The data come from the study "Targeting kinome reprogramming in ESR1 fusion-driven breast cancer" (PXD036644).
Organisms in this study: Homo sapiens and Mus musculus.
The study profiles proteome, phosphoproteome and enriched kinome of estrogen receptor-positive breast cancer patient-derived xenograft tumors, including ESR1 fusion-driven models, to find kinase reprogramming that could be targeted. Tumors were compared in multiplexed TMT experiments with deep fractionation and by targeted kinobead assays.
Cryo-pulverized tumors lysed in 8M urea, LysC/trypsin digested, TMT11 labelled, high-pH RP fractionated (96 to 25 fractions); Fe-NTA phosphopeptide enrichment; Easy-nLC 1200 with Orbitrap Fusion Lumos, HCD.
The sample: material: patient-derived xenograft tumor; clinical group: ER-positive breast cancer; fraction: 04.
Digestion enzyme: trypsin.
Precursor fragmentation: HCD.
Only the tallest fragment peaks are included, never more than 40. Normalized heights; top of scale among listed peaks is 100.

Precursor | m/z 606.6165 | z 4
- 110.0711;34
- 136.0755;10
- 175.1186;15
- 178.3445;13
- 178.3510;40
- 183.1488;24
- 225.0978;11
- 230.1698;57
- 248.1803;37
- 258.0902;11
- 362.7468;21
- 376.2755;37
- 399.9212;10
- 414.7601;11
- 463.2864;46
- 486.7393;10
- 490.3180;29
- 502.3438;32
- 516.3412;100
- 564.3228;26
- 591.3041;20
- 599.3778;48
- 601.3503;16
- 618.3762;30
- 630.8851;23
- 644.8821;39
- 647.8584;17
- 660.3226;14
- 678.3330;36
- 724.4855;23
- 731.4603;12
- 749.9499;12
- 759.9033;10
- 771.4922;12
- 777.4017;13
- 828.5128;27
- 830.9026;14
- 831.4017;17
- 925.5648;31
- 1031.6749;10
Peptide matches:
1) [TMT6plex]-HK[TMT6plex]PPLPC[Carbamidomethyl]PLPPLQNK[TMT6plex]: almost certain
Backbone bonds with an ion: 9 of 14 | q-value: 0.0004 | Residues whose order the peaks leave open: H1-K2, P3-L5, P6-C7, P8-L9
Fragment annotation:
110.0711  imm. H
230.1698  intact tag
258.0902  internal PC[Carbamidomethyl]
362.7468  b2(2+)
376.2755  y1
414.7601  y5(2+)
463.2864  y6(2+)
490.3180  y2
516.3412  b5(2+)
601.3503  y3-NH3
618.3762  y3
644.8821  b7(2+)
724.4855  b2
731.4603  y4
749.9499  b9(2+)
828.5128  y5
925.5648  y6
1031.6749  b5